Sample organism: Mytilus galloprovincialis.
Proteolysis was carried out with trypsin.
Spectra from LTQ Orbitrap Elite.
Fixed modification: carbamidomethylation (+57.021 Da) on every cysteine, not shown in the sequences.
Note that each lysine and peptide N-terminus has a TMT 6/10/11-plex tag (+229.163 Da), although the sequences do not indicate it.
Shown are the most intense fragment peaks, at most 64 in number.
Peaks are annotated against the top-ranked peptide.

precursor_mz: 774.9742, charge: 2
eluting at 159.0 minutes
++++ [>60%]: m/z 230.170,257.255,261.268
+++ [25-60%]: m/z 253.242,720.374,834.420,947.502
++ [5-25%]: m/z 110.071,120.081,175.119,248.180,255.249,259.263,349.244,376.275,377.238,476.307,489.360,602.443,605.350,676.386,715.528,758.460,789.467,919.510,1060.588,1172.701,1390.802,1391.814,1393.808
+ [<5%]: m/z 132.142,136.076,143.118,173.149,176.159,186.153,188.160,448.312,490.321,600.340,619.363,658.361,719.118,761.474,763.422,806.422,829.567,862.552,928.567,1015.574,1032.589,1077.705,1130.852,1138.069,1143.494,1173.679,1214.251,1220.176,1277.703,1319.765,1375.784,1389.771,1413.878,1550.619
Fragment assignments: 230.170 intact tag, 834.420 b5, 947.502 b6, 720.374 b4, 377.238 b1, 376.275 y1, 489.360 y2, 349.244 a1, 1060.588 b7, 919.510 a6, 602.443 y3, 476.307 b2, 605.350 b3, 1172.701 y8, 715.528 y4, 120.081 imm(F), 1173.679 b8, 829.567 y5, 806.422 a5, 448.312 a2, 1032.589 a7
First choice: FVEDNLILK
Confidence in the match: 99%
Also possible: n/a
Modifications: only the fixed ones; Chemical formula: C67[13C]8H123N13[15N]2O19; Calculated mass: 1547.9329 Da; Mass error: +0.6 ppm; Cleavages seen: 8 of 8; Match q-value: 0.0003; Neutral mass: 1547.934 Da; Order not shown by the fragments: none